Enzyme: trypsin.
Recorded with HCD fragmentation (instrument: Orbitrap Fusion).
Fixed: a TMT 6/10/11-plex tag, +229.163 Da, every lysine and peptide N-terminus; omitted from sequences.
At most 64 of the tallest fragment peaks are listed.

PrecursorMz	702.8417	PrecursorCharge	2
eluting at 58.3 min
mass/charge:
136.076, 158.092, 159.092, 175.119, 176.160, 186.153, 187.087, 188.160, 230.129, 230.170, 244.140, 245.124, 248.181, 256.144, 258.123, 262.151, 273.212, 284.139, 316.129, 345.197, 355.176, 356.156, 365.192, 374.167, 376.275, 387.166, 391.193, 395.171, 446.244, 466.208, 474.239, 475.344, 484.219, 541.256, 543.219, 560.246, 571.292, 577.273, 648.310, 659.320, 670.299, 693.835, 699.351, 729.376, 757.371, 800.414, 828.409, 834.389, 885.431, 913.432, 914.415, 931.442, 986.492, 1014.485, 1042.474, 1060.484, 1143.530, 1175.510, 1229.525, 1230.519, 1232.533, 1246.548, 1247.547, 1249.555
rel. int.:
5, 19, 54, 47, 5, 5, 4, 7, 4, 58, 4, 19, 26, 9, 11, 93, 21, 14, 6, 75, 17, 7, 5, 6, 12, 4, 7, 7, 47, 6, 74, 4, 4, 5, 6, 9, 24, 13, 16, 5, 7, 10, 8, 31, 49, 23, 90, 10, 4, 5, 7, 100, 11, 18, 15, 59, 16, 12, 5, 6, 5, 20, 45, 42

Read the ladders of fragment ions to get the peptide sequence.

The precursor m/z of 702.8417 at charge 2+ translates to a neutral mass of 1403.669 Da.

We read the y series from the C-terminus, starting from water plus a proton (19.018):
y1 175.119: +156.101 = R
y2 262.151: +87.032 = S
y3 391.193: +129.042 = E
y4 577.273: +186.080 = W
y5 648.310: +71.037 = A
y6 834.389: +186.079 = W
y7 931.442: +97.053 = P
y8 1060.484: +129.042 = E
Last y ion to MH+: 344.19 = D with the terminal +229.16

The b ladder begins at 1.007 (a proton) and is read from the N-terminus:
b1 345.197: +344.190 = D with the terminal +229.16
b2 474.239: +129.042 = E
b3 571.292: +97.053 = P
b4 757.371: +186.079 = W
b5 828.409: +71.038 = A
b6 1014.485: +186.076 = W
b7 1143.530: +129.045 = E
What remains between the final b ion and the whole peptide (MH+, less water)? 243.14 = a gap consistent with R + S

DEPWAWESR matches; calculated mass 1403.667 Da.

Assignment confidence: 99%
Assignments:
ion	m/z
y1-17	158.09
imm. W	159.09
y1	175.12
internal WA-28	230.13
whole tag	230.17
y2-18	244.14
y2-17	245.12
internal PW-28	256.14
internal WA	258.12
y2	262.15
internal PW	284.14
internal WE	316.13
b1	345.20
internal PWA	355.18
y3-17	374.17
internal AWE	387.17
y3	391.19
a2	446.24
b2	474.24
internal EPWA	484.22
internal PWAW	541.26
y4-17	560.25
b3	571.29
y4	577.27
y5	648.31
internal PWAWE	670.30
precursor-18^2	693.84
a4	729.38
b4	757.37
a5	800.41
b5	828.41
y6	834.39
y7-18	913.43
y7-17	914.42
y7	931.44
a6	986.49
b6	1014.49
y8-18	1042.47
y8	1060.48
b7	1143.53